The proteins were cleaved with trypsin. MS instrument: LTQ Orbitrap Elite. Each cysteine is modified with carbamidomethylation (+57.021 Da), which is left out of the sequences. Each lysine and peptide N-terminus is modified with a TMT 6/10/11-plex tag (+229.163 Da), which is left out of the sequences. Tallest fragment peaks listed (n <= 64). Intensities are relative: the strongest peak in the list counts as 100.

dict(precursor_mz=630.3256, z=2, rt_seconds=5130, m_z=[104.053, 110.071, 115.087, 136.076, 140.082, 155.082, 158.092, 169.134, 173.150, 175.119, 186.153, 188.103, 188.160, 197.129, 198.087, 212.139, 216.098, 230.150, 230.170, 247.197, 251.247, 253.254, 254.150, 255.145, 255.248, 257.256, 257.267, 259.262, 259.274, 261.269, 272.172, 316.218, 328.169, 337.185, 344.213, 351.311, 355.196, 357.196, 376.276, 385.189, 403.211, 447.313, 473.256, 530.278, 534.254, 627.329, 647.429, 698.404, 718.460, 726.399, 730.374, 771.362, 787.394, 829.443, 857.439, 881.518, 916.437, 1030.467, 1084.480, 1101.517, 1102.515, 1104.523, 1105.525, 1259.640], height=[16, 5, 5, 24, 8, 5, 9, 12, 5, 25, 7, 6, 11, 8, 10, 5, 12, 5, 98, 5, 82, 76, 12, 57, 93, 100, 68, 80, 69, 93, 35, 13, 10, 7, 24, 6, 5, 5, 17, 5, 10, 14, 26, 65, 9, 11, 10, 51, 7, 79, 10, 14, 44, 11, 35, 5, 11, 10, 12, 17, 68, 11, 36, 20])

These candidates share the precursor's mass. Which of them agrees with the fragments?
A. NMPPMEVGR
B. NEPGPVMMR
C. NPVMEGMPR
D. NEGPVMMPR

Answer: D

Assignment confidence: almost certain, 99%
Explained peaks: 175.119 (y1 +R), 272.172 (y2 +P), 403.211 (y3 +M), 534.254 (y4 +M), 730.374 (y6 +PV), 787.394 (y7 +G), 916.437 (y8 +E), 344.213 (b1 +N), 473.256 (b2 +E), 530.278 (b3 +G), 627.329 (b4 +P), 726.399 (b5 +V), 857.439 (b6 +M), 158.092 (y1-NH3), 255.145 (y2-NH3), 316.218 (a1), 698.404 (a5), 829.443 (a6), 1259.640 (parent), 254.150 (internal GPV), 328.169 (internal PVM), 385.189 (internal GPVM), 104.053 (M immonium), 230.170 (tag ion)